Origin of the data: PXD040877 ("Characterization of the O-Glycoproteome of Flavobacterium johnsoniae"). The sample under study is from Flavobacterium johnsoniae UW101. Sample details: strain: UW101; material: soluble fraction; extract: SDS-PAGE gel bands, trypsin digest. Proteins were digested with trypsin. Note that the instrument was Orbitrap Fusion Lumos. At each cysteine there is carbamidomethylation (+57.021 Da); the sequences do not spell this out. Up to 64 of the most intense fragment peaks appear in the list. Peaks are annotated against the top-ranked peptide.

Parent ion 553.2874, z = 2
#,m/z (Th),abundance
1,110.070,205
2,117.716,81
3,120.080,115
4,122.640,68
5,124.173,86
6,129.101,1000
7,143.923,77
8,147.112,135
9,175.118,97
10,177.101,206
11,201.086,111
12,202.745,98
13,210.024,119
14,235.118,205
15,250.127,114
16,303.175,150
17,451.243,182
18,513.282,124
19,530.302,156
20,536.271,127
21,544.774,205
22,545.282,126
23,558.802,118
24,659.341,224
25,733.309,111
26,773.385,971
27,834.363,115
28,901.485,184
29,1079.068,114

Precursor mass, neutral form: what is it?
It is 1104.560 Da, since (m/z − 1.00728) × 2 gives that value.

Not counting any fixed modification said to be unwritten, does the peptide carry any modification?
No modifications to list.

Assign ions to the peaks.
{"imm(F)": 120.080, "y(1)": 175.118, "a(2)": 177.101, "y(2)": 303.175, "y(7) 2+": 451.243, "y(4)": 530.302, "precursor-NH3 2+": 544.774, "y(5)": 659.341, "y(6)": 773.385, "y(7)": 901.485}

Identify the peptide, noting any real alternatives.
GFKNENLQR
Estimated confidence: near certain

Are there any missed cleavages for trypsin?
1, located after K3.